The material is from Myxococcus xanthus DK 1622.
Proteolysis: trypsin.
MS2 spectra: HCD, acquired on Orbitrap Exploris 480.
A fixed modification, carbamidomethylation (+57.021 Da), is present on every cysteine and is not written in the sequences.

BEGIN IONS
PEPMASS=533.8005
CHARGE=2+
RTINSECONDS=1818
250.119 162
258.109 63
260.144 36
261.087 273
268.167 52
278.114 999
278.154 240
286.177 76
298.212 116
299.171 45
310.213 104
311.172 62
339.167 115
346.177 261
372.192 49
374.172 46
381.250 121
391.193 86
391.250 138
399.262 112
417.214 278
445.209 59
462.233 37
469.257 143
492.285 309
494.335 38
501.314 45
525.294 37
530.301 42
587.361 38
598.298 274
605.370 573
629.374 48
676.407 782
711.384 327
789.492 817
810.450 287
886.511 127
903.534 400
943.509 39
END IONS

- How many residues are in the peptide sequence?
  9 residues long.

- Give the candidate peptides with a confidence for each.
  YNLALTLMK
Match confidence: 99%
Close rivals: none found

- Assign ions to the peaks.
  a2: 250.119
y2-H2O: 260.144
b2-NH3: 261.087
internal ALT-H2O: 268.167
b2: 278.114
y2: 278.154
internal ALT: 286.177
internal LAL: 298.212
internal NLA: 299.171
b3-NH3: 374.172
internal LALT: 399.262
b4-NH3: 445.209
b4: 462.233
y4: 492.285
precursor-NH3^2+: 525.294
y5-H2O: 587.361
y5: 605.370
y6: 676.407
y7: 789.492
y8-NH3: 886.511
y8: 903.534

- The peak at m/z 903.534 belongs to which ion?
  The annotation at m/z 903.534 is y8, which stands for the last 8 residues (NLALTLMK), charge 1+.

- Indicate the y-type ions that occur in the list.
  y2, y4, y5, y6, y7 and y8.

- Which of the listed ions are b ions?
  b2 and b4.